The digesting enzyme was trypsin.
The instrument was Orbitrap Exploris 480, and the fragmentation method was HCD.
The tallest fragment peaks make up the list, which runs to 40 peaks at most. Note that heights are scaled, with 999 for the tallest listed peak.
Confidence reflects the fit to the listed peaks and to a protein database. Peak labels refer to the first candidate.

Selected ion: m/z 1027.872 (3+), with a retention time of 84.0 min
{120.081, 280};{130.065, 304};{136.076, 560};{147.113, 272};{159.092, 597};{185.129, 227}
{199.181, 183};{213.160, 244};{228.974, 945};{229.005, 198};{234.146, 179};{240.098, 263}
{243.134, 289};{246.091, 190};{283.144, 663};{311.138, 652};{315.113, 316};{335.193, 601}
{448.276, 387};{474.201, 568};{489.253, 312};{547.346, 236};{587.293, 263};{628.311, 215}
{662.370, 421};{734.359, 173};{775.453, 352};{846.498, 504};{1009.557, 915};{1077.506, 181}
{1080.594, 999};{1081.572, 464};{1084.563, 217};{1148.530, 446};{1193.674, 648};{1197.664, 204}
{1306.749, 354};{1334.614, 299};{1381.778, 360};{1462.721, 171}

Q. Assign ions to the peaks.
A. imm. F (120.081); imm. Y (136.076); y(1) (147.113); y(3)-H2O++ (159.092); internal AL (185.129); internal VI (213.160); y(2) (234.146); internal LE (243.134); a(2) (283.144); b(2) (311.138); y(3) (335.193); y(4) (448.276); b(3) (474.201); y(5) (547.346); b(4) (587.293); y(6) (662.370); b(5) (734.359); y(7) (775.453); y(8) (846.498); y(9) (1009.557); b(8) (1077.506); y(10) (1080.594); b(9) (1148.530); y(11) (1193.674); y(12) (1306.749); b(10) (1334.614)

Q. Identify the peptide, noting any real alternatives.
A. FYYLFEDVAWLEQALIAYALDVITSK
Match confidence: 99%

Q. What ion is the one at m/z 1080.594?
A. m/z 1080.594, ion y(10), the last 10 residues (AYALDVITSK), charge 1+.

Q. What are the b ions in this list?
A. b2, b3, b4, b5, b8, b9 and b10.

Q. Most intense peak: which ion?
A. m/z 1080.594 is identified as y(10), representing the last 10 residues (AYALDVITSK), charge 1+.

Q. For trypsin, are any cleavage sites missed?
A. Zero missed sites.